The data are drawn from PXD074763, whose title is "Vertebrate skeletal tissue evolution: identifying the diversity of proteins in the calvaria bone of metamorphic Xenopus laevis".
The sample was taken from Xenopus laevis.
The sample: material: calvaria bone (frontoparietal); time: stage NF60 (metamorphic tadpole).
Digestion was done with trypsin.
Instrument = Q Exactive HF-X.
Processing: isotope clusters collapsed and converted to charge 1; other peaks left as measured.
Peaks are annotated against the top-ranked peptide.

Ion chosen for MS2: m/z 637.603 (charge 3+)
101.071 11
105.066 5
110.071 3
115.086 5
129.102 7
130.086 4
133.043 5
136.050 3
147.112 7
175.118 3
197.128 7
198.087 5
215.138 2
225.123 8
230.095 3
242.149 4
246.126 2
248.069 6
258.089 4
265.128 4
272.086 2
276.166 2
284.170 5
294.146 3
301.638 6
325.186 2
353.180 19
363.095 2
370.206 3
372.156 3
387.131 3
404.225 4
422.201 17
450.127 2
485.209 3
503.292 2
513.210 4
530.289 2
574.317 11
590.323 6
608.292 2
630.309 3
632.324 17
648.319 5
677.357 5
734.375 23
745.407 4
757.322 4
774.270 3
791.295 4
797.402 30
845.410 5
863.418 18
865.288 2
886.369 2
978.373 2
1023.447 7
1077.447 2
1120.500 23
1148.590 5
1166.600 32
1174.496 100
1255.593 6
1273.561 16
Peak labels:
175.12  y1 +R
276.17  y2 +T
404.23  y3 +Q
503.29  y4 +V
590.32  y5 +S
677.36  y6 +S
734.38  y7 +G
863.42  y8 +E
1023.45  y9 +C[+57.0215]
1120.50  y10 +P
248.07  b2 +SC[+57.0215]
363.10  b3 +D
450.13  b4 +S
791.30  b7 +LNN
845.41  y8-H2O
774.27  b7-NH3
387.13  int PC[+57.0215]E
101.07  immonium Q
133.04  immonium C(cam)
Suggested sequence: SC[+57.0215]DSLNNPC[+57.0215]EGSSVQTR
Posterior probability: 0.99
Molecular formula: C72H119N25O32S2; Monoisotopic mass: 1909.7894 Da; Matched intensity: 26%; Bond coverage: 13 of 16; Precursor neutral mass: 1909.787 Da; Residues the ladder does not order: S1-C2, L5-N7